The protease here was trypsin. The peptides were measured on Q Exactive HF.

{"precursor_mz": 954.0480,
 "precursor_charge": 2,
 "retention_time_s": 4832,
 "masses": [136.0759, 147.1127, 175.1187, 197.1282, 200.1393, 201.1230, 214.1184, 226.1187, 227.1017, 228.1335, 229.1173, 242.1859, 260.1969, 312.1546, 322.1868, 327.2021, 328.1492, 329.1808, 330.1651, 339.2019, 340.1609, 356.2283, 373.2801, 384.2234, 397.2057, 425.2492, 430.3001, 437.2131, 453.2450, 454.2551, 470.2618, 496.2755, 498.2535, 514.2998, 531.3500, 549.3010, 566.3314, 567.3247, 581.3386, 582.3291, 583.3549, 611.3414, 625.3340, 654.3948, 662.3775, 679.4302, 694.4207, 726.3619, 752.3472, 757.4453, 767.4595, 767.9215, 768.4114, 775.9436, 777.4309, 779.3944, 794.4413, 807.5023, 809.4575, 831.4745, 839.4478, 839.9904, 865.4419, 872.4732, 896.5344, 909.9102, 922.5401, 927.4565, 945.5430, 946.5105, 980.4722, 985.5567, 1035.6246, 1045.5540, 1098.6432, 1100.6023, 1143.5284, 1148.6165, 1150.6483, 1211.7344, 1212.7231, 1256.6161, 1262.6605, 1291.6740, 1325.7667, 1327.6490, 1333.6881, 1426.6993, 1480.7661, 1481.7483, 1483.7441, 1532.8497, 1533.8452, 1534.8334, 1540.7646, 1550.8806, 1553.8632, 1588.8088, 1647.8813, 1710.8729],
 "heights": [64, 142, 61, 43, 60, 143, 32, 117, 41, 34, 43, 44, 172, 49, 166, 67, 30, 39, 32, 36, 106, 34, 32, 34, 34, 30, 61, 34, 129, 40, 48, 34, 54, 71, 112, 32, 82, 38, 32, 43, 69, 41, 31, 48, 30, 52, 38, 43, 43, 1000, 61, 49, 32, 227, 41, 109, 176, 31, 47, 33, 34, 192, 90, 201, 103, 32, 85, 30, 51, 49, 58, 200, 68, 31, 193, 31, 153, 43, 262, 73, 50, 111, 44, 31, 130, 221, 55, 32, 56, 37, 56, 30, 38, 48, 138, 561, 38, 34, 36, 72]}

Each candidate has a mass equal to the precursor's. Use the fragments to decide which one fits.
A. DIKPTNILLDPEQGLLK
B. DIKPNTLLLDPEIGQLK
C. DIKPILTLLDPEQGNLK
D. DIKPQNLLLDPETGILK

Choose D, DIKPQNLLLDPETGILK. b and y ions matched in the spectrum: 12 for A, 8 for B, 9 for C and 22 for D.

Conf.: very high
Assigned peaks:
147.1127  y1
200.1393  internal NL-CO
201.1230  a2
226.1187  internal PQ
227.1017  internal PE
228.1335  internal NL
229.1173  b2
242.1859  y2-H2O
260.1969  y2
328.1492  internal PET
339.2019  b3-H2O
340.1609  internal PQN
373.2801  y3
430.3001  y4
453.2450  internal PQNL
498.2535  internal PETGI
531.3500  y5
566.3314  internal PQNLL
582.3291  b5
611.3414  internal PETGIL
757.4453  y7
775.9436  y14 2+
809.4575  b7
831.4745  y15-NH3 2+
839.9904  y15 2+
872.4732  y8
896.5344  y16 2+
922.5401  b8
945.5430  prec-NH3 2+
985.5567  y9
1035.6246  b9
1098.6432  y10
1150.6483  b10
1211.7344  y11
1325.7667  y12
1533.8452  y14-NH3
1550.8806  y14
1647.8813  b15